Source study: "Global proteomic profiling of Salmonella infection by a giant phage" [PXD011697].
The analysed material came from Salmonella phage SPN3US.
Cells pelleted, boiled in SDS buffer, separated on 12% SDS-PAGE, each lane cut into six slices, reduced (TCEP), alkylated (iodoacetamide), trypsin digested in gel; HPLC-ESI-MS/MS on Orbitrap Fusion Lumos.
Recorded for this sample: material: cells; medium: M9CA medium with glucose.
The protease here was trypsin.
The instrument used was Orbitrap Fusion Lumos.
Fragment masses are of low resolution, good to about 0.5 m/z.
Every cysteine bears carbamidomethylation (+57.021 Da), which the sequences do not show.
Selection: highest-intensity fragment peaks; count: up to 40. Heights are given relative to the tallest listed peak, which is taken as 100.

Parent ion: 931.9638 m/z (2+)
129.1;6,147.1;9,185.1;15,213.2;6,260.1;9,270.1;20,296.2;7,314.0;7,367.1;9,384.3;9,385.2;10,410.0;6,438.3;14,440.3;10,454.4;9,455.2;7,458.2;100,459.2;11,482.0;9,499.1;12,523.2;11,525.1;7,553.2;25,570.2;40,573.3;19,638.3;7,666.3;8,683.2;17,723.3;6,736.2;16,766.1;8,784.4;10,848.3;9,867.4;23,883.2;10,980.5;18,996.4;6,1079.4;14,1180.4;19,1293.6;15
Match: DPGDNALTVIMYDPTIK
Estimated confidence: 99%
Mods: none
Formula: C82H131N19O28S
Calculated monoisotopic mass: 1861.9132 Da
Intensity explained: 79%
Backbone bonds with an ion: 14 of 16
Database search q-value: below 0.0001
Protein match: Uncharacterized protein (SPN3US_0182, G5DES5)
Position in protein: 110-126
Organism: Salmonella phage
Precursor neutral mass: 1861.913 Da
Stretches of unproven order: D1-P2, P14-T15
Matched peaks:
129.1;6 [y(1)-H2O],147.1;9 [y(1)],185.1;15 [a(2)],213.2;6 [b(2)],260.1;9 [y(2)],270.1;20 [b(3)],296.2;7 [unassigned],314.0;7 [unassigned],367.1;9 [b(4)-H2O],384.3;9 [unassigned],385.2;10 [b(4)],410.0;6 [unassigned],438.3;14 [unassigned],440.3;10 [y(4)-H2O],454.4;9 [unassigned],455.2;7 [unassigned],458.2;100 [y(4)],459.2;11 [y(4) M+1],482.0;9 [b(5)-NH3],499.1;12 [b(5)],523.2;11 [unassigned],525.1;7 [unassigned],553.2;25 [b(6)-NH3],570.2;40 [b(6)],573.3;19 [y(5)],638.3;7 [y(11)-H2O 2+],666.3;8 [b(7)-NH3],683.2;17 [b(7)],723.3;6 [unassigned],736.2;16 [y(6)],766.1;8 [unassigned],784.4;10 [b(8)],848.3;9 [unassigned],867.4;23 [y(7)],883.2;10 [b(9)],980.5;18 [y(8)],996.4;6 [b(10)],1079.4;14 [y(9)],1180.4;19 [unassigned],1293.6;15 [y(11)]